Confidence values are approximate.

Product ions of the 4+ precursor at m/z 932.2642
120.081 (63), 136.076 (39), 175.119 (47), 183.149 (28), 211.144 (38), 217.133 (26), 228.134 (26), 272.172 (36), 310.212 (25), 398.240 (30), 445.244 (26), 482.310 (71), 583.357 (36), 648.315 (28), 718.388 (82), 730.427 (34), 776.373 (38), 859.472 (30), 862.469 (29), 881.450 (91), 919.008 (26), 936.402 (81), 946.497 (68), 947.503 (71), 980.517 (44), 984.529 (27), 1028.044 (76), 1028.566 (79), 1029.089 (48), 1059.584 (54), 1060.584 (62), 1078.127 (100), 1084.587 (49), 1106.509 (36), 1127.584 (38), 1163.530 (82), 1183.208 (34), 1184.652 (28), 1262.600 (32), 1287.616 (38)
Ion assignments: 175.12 is y1 | 228.13 is b2 | 310.21 is internal-VIP | 398.24 is b4 | 648.32 is y5 | 776.37 is y6 | 936.40 is y7 | 1078.13 is b21 2+ | 1106.51 is y9 | 1163.53 is y10 | 1184.65 is b34 3+ | 1262.60 is y11
Top hit: VQAVIPKGVLAVAVSQVC(cam)HVVPLVVGGIC(cam)QC(cam)LAER
Posterior probability: 90%
Mods: carbamidomethylation on C18, carbamidomethylation on C29 and carbamidomethylation on C31; Chemical formula: C164H281N47O45S3; Mass error: -0.8 ppm; Intensity explained: 29%; Protein match: Pulmonary surfactant-associated protein B (Sftpb, P50405); Location: 209-243; Measured neutral mass: 3725.028 Da; Residues whose order the peaks leave open: V1-Q2, A3-V4, I5-V21, P22-V24, G27-I28, C31-E34
Likely interfering peptide: YFAGNLASGGAAGATSLC(cam)FVYPLDFAR (3+, m/z 932.79): 718.39 is y6 | 881.45 is y7 | 980.52 is y8 | 1127.58 is y9 | 1287.62 is y10

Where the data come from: The biological material was derived from Mus musculus. Sample conditions: genotype: wild type; material: lung; extract: integral membrane fraction (carbonate-extracted); time: adult. Proteolysis: trypsin.